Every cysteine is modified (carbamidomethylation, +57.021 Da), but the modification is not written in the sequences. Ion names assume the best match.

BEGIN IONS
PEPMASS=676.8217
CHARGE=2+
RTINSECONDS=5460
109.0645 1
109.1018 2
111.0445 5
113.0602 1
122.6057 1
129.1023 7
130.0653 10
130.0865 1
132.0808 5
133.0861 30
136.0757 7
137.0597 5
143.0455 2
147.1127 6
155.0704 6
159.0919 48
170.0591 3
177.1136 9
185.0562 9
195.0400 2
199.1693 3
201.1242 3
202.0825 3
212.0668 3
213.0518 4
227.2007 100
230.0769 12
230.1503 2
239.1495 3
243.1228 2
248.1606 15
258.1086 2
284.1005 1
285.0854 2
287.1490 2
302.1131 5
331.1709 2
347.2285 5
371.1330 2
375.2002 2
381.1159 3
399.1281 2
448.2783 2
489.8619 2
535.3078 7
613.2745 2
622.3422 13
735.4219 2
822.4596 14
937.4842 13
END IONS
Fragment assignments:
147.1127 → y(1)
248.1606 → y(2)
347.2285 → y(3)
448.2783 → y(4)
535.3078 → y(5)
622.3422 → y(6)
735.4219 → y(7)
822.4596 → y(8)
937.4842 → y(9)
230.0769 → b(2)
129.1023 → y(1)-H2O
130.0865 → y(1)-NH3
230.1503 → y(2)-H2O
212.0668 → b(2)-H2O
213.0518 → b(2)-NH3
399.1281 → b(3)-NH3
202.0825 → a(2)
159.0919 → immonium W
Possible identities:
  DNWDSLSSTVTK - secure, 99%
Modified residues: none | Calculated mass: 1351.6256 Da | Error: +2.4 ppm | Backbone bonds with an ion: 10 of 11 | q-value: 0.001 | Protein: Apolipoprotein A-I (APOA1, P02648) | Precursor neutral mass: 1351.629 Da | Stretches of unproven order: D1-N2

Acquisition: Sample from Canis lupus familiaris. Experimental condition: material: serum; extract: SCX elution 100 mM NH4HCO3. Digested with trypsin. Tandem mass spectra were obtained on Q Exactive.